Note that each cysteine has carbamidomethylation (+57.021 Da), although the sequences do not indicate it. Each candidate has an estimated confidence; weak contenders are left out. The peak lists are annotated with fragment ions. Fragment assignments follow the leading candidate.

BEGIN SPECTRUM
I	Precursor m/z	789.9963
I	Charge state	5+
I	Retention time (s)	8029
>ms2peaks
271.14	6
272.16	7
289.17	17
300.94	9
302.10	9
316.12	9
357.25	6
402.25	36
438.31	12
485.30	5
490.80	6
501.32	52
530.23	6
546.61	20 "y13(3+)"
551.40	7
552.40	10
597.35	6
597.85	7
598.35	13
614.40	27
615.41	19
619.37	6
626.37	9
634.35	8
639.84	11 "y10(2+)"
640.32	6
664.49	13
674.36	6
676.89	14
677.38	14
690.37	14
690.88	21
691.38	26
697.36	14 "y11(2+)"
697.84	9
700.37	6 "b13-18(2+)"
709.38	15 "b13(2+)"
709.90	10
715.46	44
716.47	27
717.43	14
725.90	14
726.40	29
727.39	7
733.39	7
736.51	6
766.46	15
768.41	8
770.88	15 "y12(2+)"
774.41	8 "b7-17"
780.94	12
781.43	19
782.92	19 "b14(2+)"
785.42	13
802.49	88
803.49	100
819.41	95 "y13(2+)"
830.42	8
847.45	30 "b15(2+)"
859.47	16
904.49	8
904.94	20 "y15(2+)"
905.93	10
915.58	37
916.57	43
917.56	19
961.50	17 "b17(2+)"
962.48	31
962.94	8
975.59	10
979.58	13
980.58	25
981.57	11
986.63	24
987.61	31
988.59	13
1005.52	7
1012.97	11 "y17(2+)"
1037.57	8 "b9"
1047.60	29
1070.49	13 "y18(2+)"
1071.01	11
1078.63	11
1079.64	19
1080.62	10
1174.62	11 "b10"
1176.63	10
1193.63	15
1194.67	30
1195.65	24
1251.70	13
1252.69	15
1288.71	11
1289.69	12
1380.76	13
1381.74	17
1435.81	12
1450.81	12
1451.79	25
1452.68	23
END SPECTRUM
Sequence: KDLYLASVFHATAFELDTDGNPFDQDIYGREELR
Match confidence: 90%
PTMs: none | Chemical formula: C177H261N45O58 | Theoretical neutral mass: 3944.8857 Da | Mass error: +15.0 ppm | Explained intensity: 18% | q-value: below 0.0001 | Taxon: Homo sapiens
Likely interfering peptide: KPLVIIAEDVDGEALSTLVLNR, 3+, precursor 789.13. Ions: 289.17 y2, 438.31 b4, 501.32 y4, 551.40 b5, 614.40 y5, 715.46 y6, 802.49 y7

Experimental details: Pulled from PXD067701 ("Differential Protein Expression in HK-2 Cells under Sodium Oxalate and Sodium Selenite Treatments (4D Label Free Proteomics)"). Sample origin: Homo sapiens. Sample details: strain: HK-2; material: cells. The protein sample was treated with trypsin for digestion. Instrument: Q Exactive, HCD.